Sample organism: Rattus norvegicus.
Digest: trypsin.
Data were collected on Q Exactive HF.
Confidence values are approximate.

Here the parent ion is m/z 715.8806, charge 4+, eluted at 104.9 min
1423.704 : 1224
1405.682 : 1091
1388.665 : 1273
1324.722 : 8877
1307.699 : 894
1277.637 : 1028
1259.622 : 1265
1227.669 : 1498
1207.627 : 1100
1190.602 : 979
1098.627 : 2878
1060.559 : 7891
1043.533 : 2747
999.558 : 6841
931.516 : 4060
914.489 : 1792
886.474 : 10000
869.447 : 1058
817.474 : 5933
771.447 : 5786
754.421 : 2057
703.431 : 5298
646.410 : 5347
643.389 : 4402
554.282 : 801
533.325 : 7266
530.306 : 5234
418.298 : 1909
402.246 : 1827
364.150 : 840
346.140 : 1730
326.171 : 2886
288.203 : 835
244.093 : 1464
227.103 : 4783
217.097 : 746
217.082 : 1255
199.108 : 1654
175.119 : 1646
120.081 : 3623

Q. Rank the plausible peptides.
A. (tmtpro)-LDLGNNEFSELPEVLDQIQNLR [0.99]

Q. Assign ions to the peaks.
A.
y1+: 175.119
y2+: 288.203
y3+: 402.246
y4+: 530.306
y5+: 643.389
y6+: 771.447
y7+: 886.474
y8+: 999.558
y9+: 1098.627
y10+: 1227.669
y11+: 1324.722
b1+: 418.298
b2+: 533.325
b3+: 646.410
b4+: 703.431
b5+: 817.474
b6+: 931.516
b7+: 1060.559
b8+: 1207.627
b10+: 1423.704
y6-NH3+: 754.421
y7-NH3+: 869.447
y11-NH3+: 1307.699
b6-NH3+: 914.489
b7-NH3+: 1043.533
b8-NH3+: 1190.602
b9-NH3+: 1277.637
b10-H2O+: 1405.682
PE-CO internal: 199.108
SE internal: 217.082
PE internal: 227.103
NE internal: 244.093
PEV internal: 326.171
EFS-H2O internal: 346.140
EFS internal: 364.150
PEVLD internal: 554.282
immonium F: 120.081

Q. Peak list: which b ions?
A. b1, b2, b3, b4, b5, b6, b7, b8 and b10.

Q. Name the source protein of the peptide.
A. Leucine-rich repeat-containing protein 7 (Lrrc7, P70587), residues 189 to 210; number of other genes with the same peptide: 4.